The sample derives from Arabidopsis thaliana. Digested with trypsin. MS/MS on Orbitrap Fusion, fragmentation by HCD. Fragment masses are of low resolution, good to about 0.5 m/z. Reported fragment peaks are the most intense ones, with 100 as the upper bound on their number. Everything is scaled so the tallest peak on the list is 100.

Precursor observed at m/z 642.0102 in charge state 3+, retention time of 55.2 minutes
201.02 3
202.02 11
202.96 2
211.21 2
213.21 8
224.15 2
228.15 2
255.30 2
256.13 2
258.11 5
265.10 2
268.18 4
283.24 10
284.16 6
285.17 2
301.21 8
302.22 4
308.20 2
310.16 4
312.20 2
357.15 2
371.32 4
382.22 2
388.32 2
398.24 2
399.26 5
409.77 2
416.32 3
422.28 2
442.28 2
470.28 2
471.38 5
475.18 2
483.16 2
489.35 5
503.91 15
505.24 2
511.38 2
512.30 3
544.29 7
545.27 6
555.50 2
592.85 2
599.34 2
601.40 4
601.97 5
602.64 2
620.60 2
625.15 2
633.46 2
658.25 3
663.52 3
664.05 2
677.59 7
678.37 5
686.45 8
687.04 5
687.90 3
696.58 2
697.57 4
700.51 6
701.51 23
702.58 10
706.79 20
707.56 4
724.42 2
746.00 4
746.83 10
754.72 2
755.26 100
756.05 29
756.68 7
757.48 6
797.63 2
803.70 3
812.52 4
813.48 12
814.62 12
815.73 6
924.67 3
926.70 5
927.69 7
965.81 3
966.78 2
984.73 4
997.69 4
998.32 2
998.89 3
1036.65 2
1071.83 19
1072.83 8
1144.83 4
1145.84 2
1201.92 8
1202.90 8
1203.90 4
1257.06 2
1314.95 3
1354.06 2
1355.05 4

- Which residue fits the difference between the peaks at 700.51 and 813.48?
  They sit 112.97 apart, and that matches leucine or isoleucine (L/I) (residue mass 113.08).

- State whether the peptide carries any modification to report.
  None.

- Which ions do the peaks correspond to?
  544.29 y5 | 700.51 y6 +R | 813.48 y7 +I | 926.70 y8 +L | 997.69 y9 +A | 1144.83 y10 +F | 1201.92 y11 +G | 601.40 y11^2 | 706.79 y13^2 +PI | 755.26 y14^2 +P | 503.91 y14^3 | 812.52 y15^2 +D | 202.02 b2 +NS | 301.21 b3 +V | 416.32 b4 +D | 283.24 b3-H2O | 1145.84 y10+i

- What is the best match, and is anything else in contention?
  NSVDPPIGFALIRPPGHH
Estimated confidence: secure

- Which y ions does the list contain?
  y5, y6, y7, y8, y9, y10, y11, y13, y14 and y15.